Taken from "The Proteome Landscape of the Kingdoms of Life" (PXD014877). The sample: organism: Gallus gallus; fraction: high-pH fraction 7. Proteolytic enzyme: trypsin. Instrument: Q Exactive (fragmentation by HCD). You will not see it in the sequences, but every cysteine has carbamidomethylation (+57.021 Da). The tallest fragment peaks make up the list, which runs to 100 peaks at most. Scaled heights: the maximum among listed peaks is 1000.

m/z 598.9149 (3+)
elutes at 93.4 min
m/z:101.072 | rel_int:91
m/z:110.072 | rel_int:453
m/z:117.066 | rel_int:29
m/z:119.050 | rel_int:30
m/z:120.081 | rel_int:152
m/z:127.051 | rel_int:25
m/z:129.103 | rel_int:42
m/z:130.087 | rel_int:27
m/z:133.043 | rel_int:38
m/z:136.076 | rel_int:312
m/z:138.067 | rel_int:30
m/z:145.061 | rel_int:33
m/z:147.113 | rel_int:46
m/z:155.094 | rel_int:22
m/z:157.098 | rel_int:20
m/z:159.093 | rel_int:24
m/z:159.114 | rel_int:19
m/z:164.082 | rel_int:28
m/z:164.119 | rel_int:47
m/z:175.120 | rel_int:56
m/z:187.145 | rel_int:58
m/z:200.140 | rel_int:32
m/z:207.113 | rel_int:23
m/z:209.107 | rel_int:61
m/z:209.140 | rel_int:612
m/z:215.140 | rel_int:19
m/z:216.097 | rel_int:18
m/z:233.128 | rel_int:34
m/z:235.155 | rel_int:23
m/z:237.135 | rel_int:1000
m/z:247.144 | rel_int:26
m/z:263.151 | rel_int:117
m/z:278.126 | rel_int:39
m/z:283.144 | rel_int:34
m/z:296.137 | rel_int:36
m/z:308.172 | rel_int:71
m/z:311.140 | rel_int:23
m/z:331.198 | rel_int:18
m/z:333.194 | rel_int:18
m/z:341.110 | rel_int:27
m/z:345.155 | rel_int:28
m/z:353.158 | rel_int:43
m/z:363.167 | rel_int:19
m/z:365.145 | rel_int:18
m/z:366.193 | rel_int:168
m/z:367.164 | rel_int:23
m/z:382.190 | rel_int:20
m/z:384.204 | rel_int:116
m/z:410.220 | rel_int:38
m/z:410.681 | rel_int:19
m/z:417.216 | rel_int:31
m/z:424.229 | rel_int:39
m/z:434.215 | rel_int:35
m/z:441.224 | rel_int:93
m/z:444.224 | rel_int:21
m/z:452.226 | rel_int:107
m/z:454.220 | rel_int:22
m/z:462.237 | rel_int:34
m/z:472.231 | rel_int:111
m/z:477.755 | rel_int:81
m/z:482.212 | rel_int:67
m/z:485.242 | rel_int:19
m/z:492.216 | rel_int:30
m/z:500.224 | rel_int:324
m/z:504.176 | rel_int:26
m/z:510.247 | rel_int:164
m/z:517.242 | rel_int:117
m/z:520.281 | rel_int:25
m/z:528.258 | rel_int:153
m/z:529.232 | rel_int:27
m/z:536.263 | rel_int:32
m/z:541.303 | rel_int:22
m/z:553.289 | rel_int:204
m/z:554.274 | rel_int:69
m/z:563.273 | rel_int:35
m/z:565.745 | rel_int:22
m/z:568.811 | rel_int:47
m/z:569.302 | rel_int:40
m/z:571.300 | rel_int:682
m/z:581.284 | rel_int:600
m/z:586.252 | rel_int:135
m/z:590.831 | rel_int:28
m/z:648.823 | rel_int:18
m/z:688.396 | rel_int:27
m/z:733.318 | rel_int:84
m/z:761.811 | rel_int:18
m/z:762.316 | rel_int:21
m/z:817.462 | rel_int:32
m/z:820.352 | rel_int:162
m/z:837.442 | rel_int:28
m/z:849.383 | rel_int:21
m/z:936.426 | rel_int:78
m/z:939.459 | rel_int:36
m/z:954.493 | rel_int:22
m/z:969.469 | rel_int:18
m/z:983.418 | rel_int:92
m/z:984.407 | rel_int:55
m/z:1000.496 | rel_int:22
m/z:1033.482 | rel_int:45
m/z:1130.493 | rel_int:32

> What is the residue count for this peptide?
The peptide is 16 residues long.

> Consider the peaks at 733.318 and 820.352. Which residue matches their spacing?
The separation is 87.034, consistent with serine (S) at residue mass 87.032.

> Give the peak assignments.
{"y1 +R": 175.120, "y4 +GCH": 529.232, "y5 +G": 586.252, "y6 +F": 733.318, "y6(2+)": 367.164, "y7 +S": 820.352, "y7(2+)": 410.681, "y8 +Y": 983.418, "y8(2+)": 492.216, "y9 +F": 1130.493, "y9(2+)": 565.745, "y13(2+)": 761.811, "b2 +GS": 145.061, "b2-H2O": 127.051, "a2": 117.066, "immonium Q": 101.072, "immonium H": 110.072, "immonium F": 120.081, "immonium C(cam)": 133.043, "immonium Y": 136.076, "y13(2+) 13C": 762.316}

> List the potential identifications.
GSQGGDYFYSFGGCHR (99%)

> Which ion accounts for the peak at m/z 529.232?
That's y4 at m/z 529.232, in other words the last 4 residues (GCHR), charge 1+.

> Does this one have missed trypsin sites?
The peptide contains none.

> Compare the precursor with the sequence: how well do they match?
Calculated m/z 598.9145 implies an error of +0.7 ppm.